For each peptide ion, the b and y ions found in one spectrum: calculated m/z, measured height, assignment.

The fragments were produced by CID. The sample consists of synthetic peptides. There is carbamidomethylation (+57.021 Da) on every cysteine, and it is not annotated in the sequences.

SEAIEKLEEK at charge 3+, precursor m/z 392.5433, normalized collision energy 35
217.082 1300 (b2) / 276.155 300 (y2) / 288.119 200 (b3) / 444.755 1100 (y7++)
450.737 100 (b8++) / 480.274 10000 (y8++) / 518.282 100 (y4) / 544.795 300 (y9++)

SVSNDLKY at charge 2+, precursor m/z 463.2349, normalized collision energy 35
182.081 1700 (y1) / 187.108 2800 (b2) / 274.140 200 (b3) / 310.176 700 (y2)
370.185 400 (y6++) / 372.698 300 (b7++) / 419.719 100 (y7++) / 423.260 600 (y3)
503.210 400 (b5) / 538.287 200 (y4) / 616.294 800 (b6) / 652.330 500 (y5)
739.362 10000 (y6) / 744.389 2200 (b7)

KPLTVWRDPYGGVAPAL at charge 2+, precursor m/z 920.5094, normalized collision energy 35
300.192 1300 (y3) / 339.239 200 (b3) / 371.229 700 (y4) / 440.287 200 (b4)
498.785 100 (b8++) / 527.319 200 (y6) / 539.355 900 (b5) / 584.340 300 (y7)
628.843 100 (b10++) / 657.354 200 (b11++) / 685.864 300 (b12++) / 725.434 800 (b6)
735.399 2300 (b13++) / 747.404 400 (y8) / 751.394 300 (y14++) / 770.917 10000 (b14++)
807.936 700 (y15++) / 819.444 900 (b15++) / 844.456 3000 (y9) / 854.962 7700 (b16++)
856.462 3501 (y16++) / 881.536 900 (b7) / 959.483 300 (y10) / 996.562 4399 (b8)
1093.615 200 (b9) / 1115.584 1100 (y11) / 1256.679 800 (b10) / 1301.664 2600 (y12)
1313.700 600 (b11) / 1370.722 200 (b12) / 1400.732 600 (y13) / 1469.790 1801 (b13)
1501.780 1600 (y14) / 1540.827 3501 (b14) / 1614.864 500 (y15) / 1711.917 200 (y16)